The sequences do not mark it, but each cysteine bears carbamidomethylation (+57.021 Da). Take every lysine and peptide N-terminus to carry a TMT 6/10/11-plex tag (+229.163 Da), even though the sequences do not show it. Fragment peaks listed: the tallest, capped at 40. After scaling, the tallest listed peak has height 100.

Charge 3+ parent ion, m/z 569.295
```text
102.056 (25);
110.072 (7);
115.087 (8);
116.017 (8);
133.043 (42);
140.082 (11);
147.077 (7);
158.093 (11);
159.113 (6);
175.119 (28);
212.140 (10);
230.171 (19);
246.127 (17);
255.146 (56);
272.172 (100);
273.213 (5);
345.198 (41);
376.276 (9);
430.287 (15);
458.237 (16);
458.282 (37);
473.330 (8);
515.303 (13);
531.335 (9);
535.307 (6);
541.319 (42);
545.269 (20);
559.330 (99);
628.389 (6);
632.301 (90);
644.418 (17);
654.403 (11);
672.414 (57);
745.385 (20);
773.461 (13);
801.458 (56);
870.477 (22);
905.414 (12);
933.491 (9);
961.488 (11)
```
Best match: DITLECISSGEPR (0.99)
Modifications: only the fixed ones | Chemical formula: C68[13C]4H121N18[15N]O26S | Theoretical neutral mass: 1704.8555 Da | Intensity explained: 86% | Backbone bonds with an ion: 11 of 12 | Protein: Basement membrane-specific heparan sulfate proteoglycan core protein (Hspg2, Q05793) | Residues: 2451-2463 | Species: Mus musculus | Neutral mass: 1704.863 Da | Order not fixed by the main ion series: G10-E11
Peak assignments: [(272.17, "y2"), (559.33, "b3"), (632.30, "y6"), (672.41, "b4"), (255.15, "y2-17"), (801.46, "b5"), (541.32, "b3-18"), (133.04, "imm. C(cam)"), (345.20, "b1"), (458.28, "b2"), (175.12, "y1"), (102.06, "imm. E"), (545.27, "y5"), (745.39, "y7"), (230.17, "cleaved tag"), (644.42, "a4"), (458.24, "y4"), (430.29, "a2"), (773.46, "a5"), (905.41, "y8"), (158.09, "y1-17"), (654.40, "b4-18"), (961.49, "b6"), (531.34, "a3"), (933.49, "a6")]

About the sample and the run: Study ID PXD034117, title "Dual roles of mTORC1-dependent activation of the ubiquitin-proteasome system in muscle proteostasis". Taxonomy: Mus musculus. Experimental condition: material: skeletal muscle. Digestion enzyme: trypsin. Tandem mass spectra were obtained on Q Exactive HF.